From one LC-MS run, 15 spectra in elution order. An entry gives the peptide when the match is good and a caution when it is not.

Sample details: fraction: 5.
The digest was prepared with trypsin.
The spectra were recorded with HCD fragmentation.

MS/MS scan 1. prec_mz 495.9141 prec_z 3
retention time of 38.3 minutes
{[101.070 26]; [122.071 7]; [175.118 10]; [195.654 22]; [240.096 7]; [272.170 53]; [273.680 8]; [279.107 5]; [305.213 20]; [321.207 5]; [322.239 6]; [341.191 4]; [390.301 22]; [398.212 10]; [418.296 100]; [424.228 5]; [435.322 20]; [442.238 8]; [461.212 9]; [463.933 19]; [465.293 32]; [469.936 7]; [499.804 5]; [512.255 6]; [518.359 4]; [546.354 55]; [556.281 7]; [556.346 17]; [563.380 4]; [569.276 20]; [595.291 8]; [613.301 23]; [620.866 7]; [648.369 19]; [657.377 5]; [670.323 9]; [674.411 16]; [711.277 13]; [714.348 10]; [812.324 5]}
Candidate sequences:
1) (tmtpro)-IQQTGNTS(ph)PR (confidence 0.98)
Theoretical neutral mass: 1484.7309 Da
Observed mass: 1484.720 Da
Order not fixed by the main ion series: G5-S8
Assignments: imm. Q = 101.070, y1 = 175.118, y2 = 272.170, tag ion = 305.213, y3-H3PO4 = 341.191, a1 = 390.301, b1 = 418.296, y4-H3PO4 = 442.238, a2 = 518.359, b2 = 546.354, y5-H3PO4 = 556.281, y6-H3PO4 = 613.301, b3 = 674.411, y6 = 711.277, y7-H3PO4 = 714.348, y7 = 812.324

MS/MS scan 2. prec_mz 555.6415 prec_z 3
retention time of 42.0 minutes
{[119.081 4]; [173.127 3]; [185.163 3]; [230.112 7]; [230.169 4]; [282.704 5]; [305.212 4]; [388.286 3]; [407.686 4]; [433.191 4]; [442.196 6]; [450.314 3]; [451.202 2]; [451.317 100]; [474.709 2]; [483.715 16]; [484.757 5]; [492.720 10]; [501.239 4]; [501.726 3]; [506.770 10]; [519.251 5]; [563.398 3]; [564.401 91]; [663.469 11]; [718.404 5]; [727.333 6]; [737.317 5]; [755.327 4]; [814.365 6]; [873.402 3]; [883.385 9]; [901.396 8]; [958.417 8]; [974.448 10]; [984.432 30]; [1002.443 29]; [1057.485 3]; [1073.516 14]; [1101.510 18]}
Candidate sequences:
1) (tmtpro)-S(ph)DLSNTVIK(tmtpro) (confidence 0.50)
2) (tmtpro)-SDLS(ph)NTVIK(tmtpro) (confidence 0.30)
The peaks do not settle the modification site.
Observed mass: 1663.903 Da
Assignments for the first candidate: y2++ = 282.704, tag ion = 305.212, y1 = 451.317, y2 = 564.401, y3 = 663.469, a5 = 873.402, b5-H2O = 883.385, b5 = 901.396, a6 = 974.448, b6-H2O = 984.432, b6 = 1002.443, a7 = 1073.516, b7 = 1101.510

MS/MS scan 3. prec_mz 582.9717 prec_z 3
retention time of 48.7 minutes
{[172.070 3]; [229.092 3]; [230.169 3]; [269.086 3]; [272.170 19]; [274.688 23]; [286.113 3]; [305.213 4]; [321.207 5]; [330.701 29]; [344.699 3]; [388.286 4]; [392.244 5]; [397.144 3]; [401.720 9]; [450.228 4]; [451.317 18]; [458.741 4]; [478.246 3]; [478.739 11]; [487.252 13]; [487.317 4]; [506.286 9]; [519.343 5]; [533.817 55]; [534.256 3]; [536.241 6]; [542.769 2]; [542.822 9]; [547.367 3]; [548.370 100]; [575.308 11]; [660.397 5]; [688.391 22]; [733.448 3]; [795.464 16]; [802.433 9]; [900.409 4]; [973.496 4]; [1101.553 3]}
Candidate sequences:
1) (tmtpro)-SNS(ph)LNNGQPK(tmtpro) (confidence 0.98)
Theoretical neutral mass: 1745.8959 Da
Observed mass: 1745.893 Da
Order not fixed by the main ion series: S3-N5, G7-Q8
Assignments: int NG = 172.070, int NN = 229.092, y2++ = 274.688, int NNG = 286.113, tag ion = 305.213, b1 = 392.244, y1 = 451.317, b2 = 506.286, y2 = 548.370, b3-H3PO4 = 575.308, b4-H3PO4 = 688.391, y4 = 733.448, b5-H3PO4 = 802.433, b5 = 900.409, b7-H3PO4 = 973.496, b8-H3PO4 = 1101.553

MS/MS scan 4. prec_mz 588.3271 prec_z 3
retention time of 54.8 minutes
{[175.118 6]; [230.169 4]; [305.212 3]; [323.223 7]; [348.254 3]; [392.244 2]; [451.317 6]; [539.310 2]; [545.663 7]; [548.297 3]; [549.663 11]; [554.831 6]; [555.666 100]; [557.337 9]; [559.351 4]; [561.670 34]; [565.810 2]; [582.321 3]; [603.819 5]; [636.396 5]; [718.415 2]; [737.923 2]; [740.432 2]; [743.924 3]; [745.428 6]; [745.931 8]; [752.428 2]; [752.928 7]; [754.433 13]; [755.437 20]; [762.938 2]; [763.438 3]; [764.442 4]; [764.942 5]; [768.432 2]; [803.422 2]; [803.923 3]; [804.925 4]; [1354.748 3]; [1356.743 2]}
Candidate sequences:
1) (tmtpro)-SSS(ph)QK(tmtpro)PALTR (confidence 0.30)
2) (tmtpro)-SS(ph)SQK(tmtpro)PALTR (confidence 0.25)
The peaks do not settle the modification site.
Observed mass: 1761.959 Da
Assignments for the first candidate: y1 = 175.118, tag ion = 305.212, b1 = 392.244, b3-H3PO4 = 548.297, b5-H3PO4++ = 554.831, precursor-H3PO4+++ = 555.666, y5 = 557.337, y7++ = 559.351, precursor-H2O+++ = 582.321, b5++ = 603.819

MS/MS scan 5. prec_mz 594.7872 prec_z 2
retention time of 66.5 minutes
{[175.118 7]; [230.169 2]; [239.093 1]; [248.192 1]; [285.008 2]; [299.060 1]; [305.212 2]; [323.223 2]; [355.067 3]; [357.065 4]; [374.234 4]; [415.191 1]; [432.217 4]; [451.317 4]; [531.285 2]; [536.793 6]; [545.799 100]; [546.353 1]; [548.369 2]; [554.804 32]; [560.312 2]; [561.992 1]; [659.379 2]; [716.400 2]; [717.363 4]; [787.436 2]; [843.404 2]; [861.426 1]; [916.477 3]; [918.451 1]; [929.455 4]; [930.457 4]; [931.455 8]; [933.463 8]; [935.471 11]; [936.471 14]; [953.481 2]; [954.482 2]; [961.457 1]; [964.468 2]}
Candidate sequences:
1) (tmtpro)-S(ph)WVGAER (confidence 0.98)
Theoretical neutral mass: 1187.5661 Da
Observed mass: 1187.560 Da
Order not fixed by the main ion series: G4-E6
Assignments: y1 = 175.118, tag ion = 305.212, y4-NH3 = 415.191, y4 = 432.217, y5 = 531.285, precursor-H3PO4++ = 545.799, b2-H3PO4 = 560.312, b3-H3PO4 = 659.379, b4-H3PO4 = 716.400, y6 = 717.363, b5-H3PO4 = 787.436, b6-H3PO4 = 916.477

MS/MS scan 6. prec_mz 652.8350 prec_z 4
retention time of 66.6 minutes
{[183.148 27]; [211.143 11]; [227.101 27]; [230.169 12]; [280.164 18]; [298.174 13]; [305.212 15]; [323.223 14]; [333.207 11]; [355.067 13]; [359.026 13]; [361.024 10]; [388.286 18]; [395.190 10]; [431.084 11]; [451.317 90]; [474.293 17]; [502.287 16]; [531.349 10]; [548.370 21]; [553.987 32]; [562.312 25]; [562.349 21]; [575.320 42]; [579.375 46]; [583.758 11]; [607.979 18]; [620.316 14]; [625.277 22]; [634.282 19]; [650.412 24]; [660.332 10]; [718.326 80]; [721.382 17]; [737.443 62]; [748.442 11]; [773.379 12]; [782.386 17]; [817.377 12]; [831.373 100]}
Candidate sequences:
1) (tmtpro)-SST(ph)PSHGQTPAPEPISAQK(tmtpro) (confidence 0.55)
2) (tmtpro)-SS(ph)TPSHGQTPAPEPISAQK(tmtpro) (confidence 0.25)
3) (tmtpro)-SSTPS(ph)HGQTPAPEPISAQK(tmtpro) (confidence 0.10)
4) (tmtpro)-S(ph)STPSHGQTPAPEPISAQK(tmtpro) (confidence 0.05)
The peaks do not settle the modification site.
Observed mass: 2607.311 Da
Assignments for the first candidate: int PI-CO = 183.148, int PI = 211.143, int PE = 227.101, int PIS-H2O = 280.164, int PIS = 298.174, tag ion = 305.212, int PAPE = 395.190, y1 = 451.317, y6++ = 474.293, b3-H3PO4 = 562.312, y2-NH3 = 562.349, y2 = 579.375, b8++ = 583.758, b9-H2O++ = 625.277, b9++ = 634.282, y3 = 650.412, b11++ = 718.326, y4 = 737.443, b13-H3PO4++ = 782.386, b13++ = 831.373

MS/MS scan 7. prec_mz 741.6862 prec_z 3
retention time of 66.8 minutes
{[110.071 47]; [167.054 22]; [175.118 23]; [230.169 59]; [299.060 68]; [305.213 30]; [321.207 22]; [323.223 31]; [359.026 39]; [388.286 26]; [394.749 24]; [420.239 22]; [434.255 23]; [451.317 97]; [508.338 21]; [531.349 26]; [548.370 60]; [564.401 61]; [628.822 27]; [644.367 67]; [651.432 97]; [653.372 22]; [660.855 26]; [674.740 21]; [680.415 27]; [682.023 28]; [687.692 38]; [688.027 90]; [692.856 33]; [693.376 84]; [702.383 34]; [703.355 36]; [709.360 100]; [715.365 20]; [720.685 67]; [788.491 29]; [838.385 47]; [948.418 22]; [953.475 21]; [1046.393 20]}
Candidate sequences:
1) (tmtpro)-ES(ph)SDENLM(ox)EHSLK(tmtpro) (confidence 0.50)
2) (tmtpro)-ESS(ph)DENLM(ox)EHSLK(tmtpro) (confidence 0.50)
The peaks do not settle the modification site.
Observed mass: 2222.037 Da
Assignments for the first candidate: imm. H = 110.071, tag ion = 305.213, y4++ = 394.749, b1 = 434.255, y1 = 451.317, y2 = 564.401, y3 = 651.432, y4 = 788.491, b6-H3PO4 = 948.418, b6 = 1046.393

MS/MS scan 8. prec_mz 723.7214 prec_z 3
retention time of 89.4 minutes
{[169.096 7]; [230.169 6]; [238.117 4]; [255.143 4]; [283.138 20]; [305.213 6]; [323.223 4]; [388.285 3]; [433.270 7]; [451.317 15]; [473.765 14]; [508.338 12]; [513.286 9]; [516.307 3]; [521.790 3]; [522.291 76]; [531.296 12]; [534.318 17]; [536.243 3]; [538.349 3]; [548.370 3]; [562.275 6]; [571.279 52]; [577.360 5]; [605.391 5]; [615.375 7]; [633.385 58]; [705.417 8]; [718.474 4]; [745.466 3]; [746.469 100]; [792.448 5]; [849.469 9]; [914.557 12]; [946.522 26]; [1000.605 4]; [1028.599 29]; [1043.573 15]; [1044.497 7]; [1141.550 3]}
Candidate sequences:
1) (tmtpro)-GATVLPANPPGSAGS(ph)GK(tmtpro) (confidence 0.95)
Theoretical neutral mass: 2168.1488 Da
Observed mass: 2168.142 Da
Order not fixed by the main ion series: G1-A2, P6-A7, P10-S15
Assignments: int PA = 169.096, int PAN = 283.138, tag ion = 305.213, b2 = 433.270, y1 = 451.317, y8-H3PO4++ = 473.765, y2 = 508.338, b3-H2O = 516.307, y9-H3PO4++ = 522.291, b3 = 534.318, y9-H2O++ = 562.275, y9++ = 571.279, y3-H3PO4 = 577.360, a4 = 605.391, b4-H2O = 615.375, b4 = 633.385, y5-H3PO4 = 705.417, a5 = 718.474, b5 = 746.469, y6-H3PO4 = 792.448, y7-H3PO4 = 849.469, b7 = 914.557, y8-H3PO4 = 946.522, a8 = 1000.605, b8 = 1028.599, y9-H3PO4 = 1043.573, y8 = 1044.497, y9 = 1141.550

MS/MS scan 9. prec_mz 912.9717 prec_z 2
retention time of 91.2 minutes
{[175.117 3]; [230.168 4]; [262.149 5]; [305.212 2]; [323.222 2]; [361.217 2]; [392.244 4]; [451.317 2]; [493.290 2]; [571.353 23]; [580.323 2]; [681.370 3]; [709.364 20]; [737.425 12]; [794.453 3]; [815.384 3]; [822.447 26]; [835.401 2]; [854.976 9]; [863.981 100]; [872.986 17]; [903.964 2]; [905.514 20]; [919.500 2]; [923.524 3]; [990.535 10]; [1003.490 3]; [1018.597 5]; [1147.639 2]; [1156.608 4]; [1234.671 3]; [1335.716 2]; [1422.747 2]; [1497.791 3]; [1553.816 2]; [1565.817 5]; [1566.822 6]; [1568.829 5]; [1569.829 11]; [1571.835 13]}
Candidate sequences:
1) (tmtpro)-STSEIPAPS(ph)PIVSR (confidence 0.99)
Theoretical neutral mass: 1823.9355 Da
Observed mass: 1823.929 Da
Order not fixed by the main ion series: P8-S9, P10-I11
Assignments: y1 = 175.117, y2 = 262.149, tag ion = 305.212, y3 = 361.217, b1 = 392.244, b2 = 493.290, y5 = 571.353, b3 = 580.323, a4 = 681.370, b4 = 709.364, y7-H3PO4 = 737.425, a5 = 794.453, b5 = 822.447, y7 = 835.401, precursor-H3PO4++ = 863.981, precursor-H2O++ = 903.964, y9-H3PO4 = 905.514, b6 = 919.500, b7 = 990.535, y9 = 1003.490, y10-H3PO4 = 1018.597, y11-H3PO4 = 1147.639, b9-H3PO4 = 1156.608, y12-H3PO4 = 1234.671, y13-H3PO4 = 1335.716

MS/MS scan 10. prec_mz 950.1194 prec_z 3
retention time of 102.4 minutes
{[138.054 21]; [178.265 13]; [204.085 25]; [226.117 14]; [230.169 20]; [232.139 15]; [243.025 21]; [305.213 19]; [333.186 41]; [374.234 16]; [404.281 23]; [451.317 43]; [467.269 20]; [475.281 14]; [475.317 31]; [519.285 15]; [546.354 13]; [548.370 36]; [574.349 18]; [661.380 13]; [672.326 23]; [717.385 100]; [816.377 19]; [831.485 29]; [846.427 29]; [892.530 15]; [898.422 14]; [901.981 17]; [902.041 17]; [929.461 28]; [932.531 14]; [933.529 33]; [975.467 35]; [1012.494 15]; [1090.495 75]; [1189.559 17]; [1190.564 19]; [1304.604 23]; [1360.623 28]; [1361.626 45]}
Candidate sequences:
1) (tmtpro)-S(ph)TVSGLTSGSGGLGNVDEEPTSVTGR (confidence 0.85)
2) (tmtpro)-ST(ph)VSGLTSGSGGLGNVDEEPTSVTGR (confidence 0.10)
The peaks do not settle the modification site.
Theoretical neutral mass: 2847.3460 Da
Observed mass: 2847.336 Da
Order not fixed by the main ion series: S1-V3, S4-G5, T7-L13, G14-N15, P20-T21, S22-V23, G25-R26
Assignments for the first candidate: y2 = 232.139, tag ion = 305.213, y3 = 333.186, b2-H3PO4 = 475.281, y5 = 519.285, b3-H3PO4 = 574.349, b4-H3PO4 = 661.380, b3 = 672.326, y7 = 717.385, b5 = 816.377, b6-H3PO4 = 831.485, y8 = 846.427, b6 = 929.461, b7-H3PO4 = 932.531, y9 = 975.467, b7-H2O = 1012.494, y10 = 1090.495, y11 = 1189.559, y11 M+1 = 1190.564, y13 = 1360.623, y13 M+1 = 1361.626

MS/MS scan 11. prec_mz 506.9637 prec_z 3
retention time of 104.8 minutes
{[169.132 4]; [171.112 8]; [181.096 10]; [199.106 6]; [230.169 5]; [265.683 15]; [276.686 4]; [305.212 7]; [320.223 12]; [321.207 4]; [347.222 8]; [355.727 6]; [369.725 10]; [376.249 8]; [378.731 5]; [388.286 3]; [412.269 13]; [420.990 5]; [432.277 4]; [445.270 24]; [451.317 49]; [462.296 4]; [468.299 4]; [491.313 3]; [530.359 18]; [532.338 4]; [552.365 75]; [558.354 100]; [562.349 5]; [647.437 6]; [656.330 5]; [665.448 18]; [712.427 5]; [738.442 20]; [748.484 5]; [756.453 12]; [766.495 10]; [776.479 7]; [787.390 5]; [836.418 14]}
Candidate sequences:
1) (tmtpro)-AS(ph)LPTLTK(tmtpro) (confidence 0.99)
Theoretical neutral mass: 1517.8715 Da
Observed mass: 1517.869 Da
Order not fixed by the main ion series: S2-L3
Assignments: int PT-CO = 171.112, int PT-H2O = 181.096, int PT = 199.106, y2++ = 276.686, tag ion = 305.212, b1 = 376.249, y5++ = 432.277, b2-H3PO4 = 445.270, y1 = 451.317, y2 = 552.365, b3-H3PO4 = 558.354, y3-H2O = 647.437, b3 = 656.330, y3 = 665.448, y4-H2O = 748.484, b5-H3PO4 = 756.453, y4 = 766.495, b5-H2O = 836.418

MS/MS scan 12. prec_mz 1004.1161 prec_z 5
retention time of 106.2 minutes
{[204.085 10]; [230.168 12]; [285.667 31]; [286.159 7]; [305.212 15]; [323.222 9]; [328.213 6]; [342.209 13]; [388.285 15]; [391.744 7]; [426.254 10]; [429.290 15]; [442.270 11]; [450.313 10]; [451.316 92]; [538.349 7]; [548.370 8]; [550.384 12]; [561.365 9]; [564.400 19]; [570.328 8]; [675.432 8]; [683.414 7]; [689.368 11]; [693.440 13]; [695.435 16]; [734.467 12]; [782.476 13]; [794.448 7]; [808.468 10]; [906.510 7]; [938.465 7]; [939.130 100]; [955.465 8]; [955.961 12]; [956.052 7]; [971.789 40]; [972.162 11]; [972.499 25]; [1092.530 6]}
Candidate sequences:
1) (tmtpro)-HQLLEADISAHEDRLK(tmtpro)DLN(deam)SQADSLMTSSAFDTSQVK(tmtpro) via the M+2 peak (confidence 0.30)
2) (tmtpro)-HQLLEADISAHEDRLK(tmtpro)DLNSQADSLMTSSAFDTSQVK(tmtpro) via the M+3 peak (confidence 0.10)
3) (tmtpro)-HQLLEADISAHEDRLK(tmtpro)DLNSQADSLMTSSAFDTSQ(deam)VK(tmtpro) via the M+2 peak (confidence 0.10)
4) (tmtpro)-HQLLEADISAHEDRLK(tmtpro)DLNSQ(deam)ADSLMTSSAFDTSQVK(tmtpro) via the M+2 peak (confidence 0.10)
Either deamidation, or the instrument picked a heavier isotope.
Observed mass: 5015.544 Da (M+2 peak)
Assignments for the first candidate: b2++ = 285.667, tag ion = 305.212, b3++ = 342.209, b1 = 442.270, y1 = 451.316, y2 = 550.384, b2 = 570.328, b3 = 683.414

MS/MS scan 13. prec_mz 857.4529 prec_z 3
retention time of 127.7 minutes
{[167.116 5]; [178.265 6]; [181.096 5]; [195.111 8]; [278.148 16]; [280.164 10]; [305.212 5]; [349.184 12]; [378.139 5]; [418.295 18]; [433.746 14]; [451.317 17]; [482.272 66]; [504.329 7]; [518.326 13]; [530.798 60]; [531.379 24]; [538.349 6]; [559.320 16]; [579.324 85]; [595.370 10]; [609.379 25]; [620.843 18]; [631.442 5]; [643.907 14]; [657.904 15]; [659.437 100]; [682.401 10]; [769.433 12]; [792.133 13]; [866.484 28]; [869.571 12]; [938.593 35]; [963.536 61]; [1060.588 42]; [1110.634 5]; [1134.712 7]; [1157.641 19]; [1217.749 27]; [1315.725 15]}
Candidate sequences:
1) (tmtpro)-LLQPLS(ph)PVT(ph)PPPPSSGSK(tmtpro) (confidence 0.99)
Theoretical neutral mass: 2569.3455 Da
Observed mass: 2569.337 Da
Order not fixed by the main ion series: P4-L5, S6-T9
Assignments: int PP-CO = 167.116, int PP = 195.111, tag ion = 305.212, int PLS(ph) = 378.139, b1 = 418.295, y6++ = 433.746, y1 = 451.317, y7++ = 482.272, y8++ = 530.798, b2 = 531.379, y2 = 538.349, y9++ = 579.324, y3 = 595.370, y10-H3PO4++ = 620.843, a3 = 631.442, b3 = 659.437, y4 = 682.401, y5 = 769.433, y6 = 866.484, b5 = 869.571, b6-H3PO4 = 938.593, y7 = 963.536, y8 = 1060.588, b8-H3PO4 = 1134.712, y9 = 1157.641, b9-H3PO4 = 1315.725

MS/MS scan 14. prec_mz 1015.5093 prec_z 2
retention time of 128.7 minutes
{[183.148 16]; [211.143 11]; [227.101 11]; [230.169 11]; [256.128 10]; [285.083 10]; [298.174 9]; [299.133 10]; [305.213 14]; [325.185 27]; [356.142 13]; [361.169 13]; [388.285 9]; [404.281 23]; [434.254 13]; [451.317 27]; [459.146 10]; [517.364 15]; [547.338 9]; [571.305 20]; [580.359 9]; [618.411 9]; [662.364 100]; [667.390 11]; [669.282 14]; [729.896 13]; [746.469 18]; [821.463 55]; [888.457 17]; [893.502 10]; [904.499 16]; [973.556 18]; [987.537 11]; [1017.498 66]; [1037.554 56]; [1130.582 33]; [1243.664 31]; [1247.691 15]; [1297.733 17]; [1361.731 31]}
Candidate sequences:
1) (tmtpro)-VLTQM(ox)GSPLNPIS(ph)SVS (confidence 0.35)
2) (tmtpro)-VLTQM(ox)GSPLNPISS(ph)VS (confidence 0.35)
3) (tmtpro)-VLTQM(ox)GSPLNPISSVS(ph) (confidence 0.25)
The peaks do not settle the modification site.
Observed mass: 2029.004 Da
Assignments for the first candidate: int SPL = 298.174, tag ion = 305.213, int PLN = 325.185, y4-H3PO4 = 361.169, b1 = 404.281, y4 = 459.146, b2 = 517.364, y6-H3PO4 = 571.305, b3 = 618.411, y6 = 669.282, b4 = 746.469, b5 = 893.502, b7-CH4SO = 973.556, b7 = 1037.554, b9 = 1247.691, b10-CH4SO = 1297.733, b10 = 1361.731

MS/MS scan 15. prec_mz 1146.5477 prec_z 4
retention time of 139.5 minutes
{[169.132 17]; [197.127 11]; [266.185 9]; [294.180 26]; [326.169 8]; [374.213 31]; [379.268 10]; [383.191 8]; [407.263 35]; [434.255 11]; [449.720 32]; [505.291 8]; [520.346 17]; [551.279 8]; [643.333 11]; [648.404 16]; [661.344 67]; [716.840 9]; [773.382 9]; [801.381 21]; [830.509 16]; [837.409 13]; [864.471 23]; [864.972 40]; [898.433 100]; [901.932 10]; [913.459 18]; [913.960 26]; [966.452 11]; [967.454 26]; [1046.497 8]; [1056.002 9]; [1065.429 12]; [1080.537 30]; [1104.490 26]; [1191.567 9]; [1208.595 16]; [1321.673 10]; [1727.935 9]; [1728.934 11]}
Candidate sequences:
1) (tmtpro)-EASS(ph)PPTHIQLQEEM(ox)EPVEGPAPPVLIQLS(ph)PPNTDAGAR (confidence 0.60)
2) (tmtpro)-EAS(ph)SPPTHIQLQEEM(ox)EPVEGPAPPVLIQLS(ph)PPNTDAGAR (confidence 0.30)
The peaks do not settle the modification site.
Observed mass: 4582.162 Da
Assignments for the first candidate: int PV-CO = 169.132, int PV = 197.127, int PPV = 294.180, int EPV = 326.169, y4 = 374.213, int PVEG = 383.191, int PPVL = 407.263, b1 = 434.255, y9++ = 449.720, b2 = 505.291, int PPVLI = 520.346, int PVEGPA = 551.279, int PPVLIQ = 648.404, b4-H3PO4 = 661.344, b10++ = 716.840, b11++ = 773.382, y8 = 801.381, b12++ = 837.409, y17-H3PO4++ = 864.471, y17-H3PO4++ M+1 = 864.972, y9 = 898.433, b13++ = 901.932, y17++ = 913.459, y17++ M+1 = 913.960, b14++ = 966.452, y10-H3PO4 = 967.454, y10 = 1065.429, y11-H3PO4 = 1080.537, b16++ = 1104.490, y12-H3PO4 = 1208.595, y13-H3PO4 = 1321.673, y17-H3PO4 = 1727.935, y17-H3PO4 M+1 = 1728.934